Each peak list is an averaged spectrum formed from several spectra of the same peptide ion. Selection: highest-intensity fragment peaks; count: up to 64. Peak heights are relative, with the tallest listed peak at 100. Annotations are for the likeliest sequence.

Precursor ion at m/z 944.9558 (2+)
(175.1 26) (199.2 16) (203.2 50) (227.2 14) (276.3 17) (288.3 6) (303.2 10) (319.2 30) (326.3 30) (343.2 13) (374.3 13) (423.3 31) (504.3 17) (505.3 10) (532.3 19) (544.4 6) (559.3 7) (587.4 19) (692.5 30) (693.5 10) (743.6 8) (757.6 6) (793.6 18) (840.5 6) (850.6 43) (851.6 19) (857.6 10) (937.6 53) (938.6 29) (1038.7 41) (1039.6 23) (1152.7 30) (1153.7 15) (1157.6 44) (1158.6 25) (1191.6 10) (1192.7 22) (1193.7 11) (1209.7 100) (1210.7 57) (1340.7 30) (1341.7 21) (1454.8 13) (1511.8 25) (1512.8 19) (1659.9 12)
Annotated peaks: y12 at 1209.7; y12 isotope at 1210.7; y9 at 937.6; a2 at 203.2; y8 at 850.6; y10 at 1038.7; y3 at 423.3; y6 at 692.5; y13 at 1340.7; y11 at 1152.7; y9 isotope at 938.6; y1 at 175.1; y15 at 1511.8; y10 isotope at 1039.6; y12-NH3 at 1192.7; y13 isotope at 1341.7; y15 isotope at 1512.8; b5-NH3 at 532.3; y8 isotope at 851.6; y7 at 793.6; y2 at 276.3; y11 isotope at 1153.7; y14 at 1454.8; y12-NH3 isotope at 1193.7; y12-H2O at 1191.6; y6 isotope at 693.5
Ranking:
1) MVFGNMGNTSGTGVLFTR 99%
PTMs: none; Monoisotopic mass: 1887.8971 Da; Intensity explained: 72%

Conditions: Sample origin: Zea mays. Note that fragmentation was by HCD. Fragments were measured at unit resolution, so match them within 0.5 m/z.